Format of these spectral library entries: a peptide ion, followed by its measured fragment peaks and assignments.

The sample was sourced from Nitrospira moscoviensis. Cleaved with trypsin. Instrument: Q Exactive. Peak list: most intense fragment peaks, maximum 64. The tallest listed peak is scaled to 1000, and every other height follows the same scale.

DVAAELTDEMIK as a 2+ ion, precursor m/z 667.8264
92.909 (I=71)
102.055 (I=64) immonium E
115.086 (I=63)
117.586 (I=48)
120.080 (I=83)
121.028 (I=52)
125.442 (I=38)
127.086 (I=49)
129.041 (I=42)
143.081 (I=88)
147.112 (I=80) y1
149.059 (I=139)
167.055 (I=211)
187.107 (I=678) a2
200.139 (I=116)
209.048 (I=47)
215.102 (I=438) b2
225.042 (I=209)
234.696 (I=48)
239.094 (I=273)
240.899 (I=46)
272.122 (I=104) internal AAE
285.009 (I=128)
286.138 (I=284) b3
299.062 (I=75)
341.017 (I=62)
355.068 (I=188)
357.171 (I=43) b4
359.027 (I=1000)
391.236 (I=57) y3
429.090 (I=76)
512.776 (I=45)
520.280 (I=79) y4
588.242 (I=58)
702.486 (I=45)
736.349 (I=120) y6
836.193 (I=62)
849.430 (I=70) y7
850.435 (I=76) y7 iso1
908.825 (I=53)
978.469 (I=67) y8
1049.501 (I=77) y9
1076.395 (I=49)
1120.533 (I=110) y10
How sure: 0.99

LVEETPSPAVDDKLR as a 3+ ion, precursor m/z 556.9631
115.086 (I=29)
129.065 (I=30)
129.101 (I=103)
136.074 (I=32)
141.101 (I=74) internal PA-CO
157.097 (I=222) internal PS-CO
158.091 (I=29) y1-NH3
167.080 (I=48) internal PS-H2O
169.096 (I=135) internal PA
171.111 (I=50) internal AV
175.119 (I=200) y1
181.095 (I=34) internal TP-H2O
185.091 (I=235) internal PS
185.164 (I=1000) a2
186.122 (I=27)
195.075 (I=27)
199.107 (I=131) internal TP
201.122 (I=76) internal VE-CO
203.101 (I=56) internal ET-CO
209.044 (I=33)
213.086 (I=73) internal ET-H2O
213.158 (I=294) b2
216.096 (I=45)
226.117 (I=55)
229.116 (I=80) internal VE
231.096 (I=136) internal ET
241.081 (I=144) internal EE-H2O
242.150 (I=28)
259.091 (I=200) internal EE
288.202 (I=64) y2
296.124 (I=32)
301.025 (I=29)
342.129 (I=96) internal EET-H2O
342.200 (I=57) b3
355.195 (I=27) internal SPAV
360.137 (I=55) internal EET
383.189 (I=43) internal TPSP
408.733 (I=30) y7(2+)
416.297 (I=177) y3
457.256 (I=675) y8(2+)
470.358 (I=35)
498.217 (I=35) internal PAVDD
500.771 (I=143) y9(2+)
505.765 (I=35)
506.265 (I=64)
508.207 (I=27)
512.205 (I=38)
530.305 (I=52)
531.326 (I=126) y4
549.300 (I=216) y10(2+)
590.820 (I=40) y11-H2O(2+)
599.824 (I=100) y11(2+)
646.348 (I=212) y5
711.357 (I=35)
720.361 (I=42)
745.415 (I=205) y6
803.397 (I=88)
816.447 (I=137) y7
896.479 (I=36) y8-NH3
913.507 (I=523) y8
1000.534 (I=157) y9
1028.512 (I=42)
1097.589 (I=346) y10
1199.639 (I=34)
How sure: 0.99

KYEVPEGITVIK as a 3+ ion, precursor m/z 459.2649
101.071 (I=87)
102.055 (I=315) immonium E
104.053 (I=99)
110.071 (I=334)
129.102 (I=656) y1-H2O
130.086 (I=333) y1-NH3
133.085 (I=135)
136.075 (I=377) immonium Y
143.117 (I=226) internal GI-CO
147.112 (I=723) y1
167.054 (I=190)
171.112 (I=85) internal GI
173.128 (I=183) internal TV-CO
175.118 (I=151)
183.112 (I=62) internal TV-H2O
183.148 (I=233)
185.091 (I=68)
187.143 (I=59)
199.107 (I=237) internal PE-CO
201.122 (I=264) internal TV
213.123 (I=63)
217.081 (I=65)
225.041 (I=176)
227.101 (I=251) internal PE
239.093 (I=216)
242.185 (I=82) y2-H2O
245.076 (I=86)
246.180 (I=62)
254.149 (I=233) internal GIT-H2O
260.195 (I=500) y2
264.170 (I=80) a2
272.159 (I=192) internal GIT
274.154 (I=60) b2-H2O
275.139 (I=65) b2-NH3
284.123 (I=143) internal PEG
292.165 (I=117) b2
293.112 (I=164) internal YE
296.196 (I=75)
299.060 (I=133)
353.217 (I=260)
359.265 (I=135) y3
365.180 (I=93)
369.213 (I=69)
371.227 (I=162) y7-H2O(2+)
378.137 (I=110)
383.190 (I=138) internal VPEG
392.178 (I=99) internal YEV
403.195 (I=165) b3-H2O
421.205 (I=246) b3
428.759 (I=102) y8(2+)
464.244 (I=90)
474.268 (I=100)
482.256 (I=83)
492.280 (I=206) a4
502.264 (I=120) b4-H2O
503.255 (I=68)
520.274 (I=1000) b4
573.391 (I=62) y5
579.309 (I=65)
630.415 (I=474) y6
741.444 (I=136) y7-H2O
759.460 (I=156) y7
760.447 (I=73)
803.388 (I=136) b7
How sure: 0.99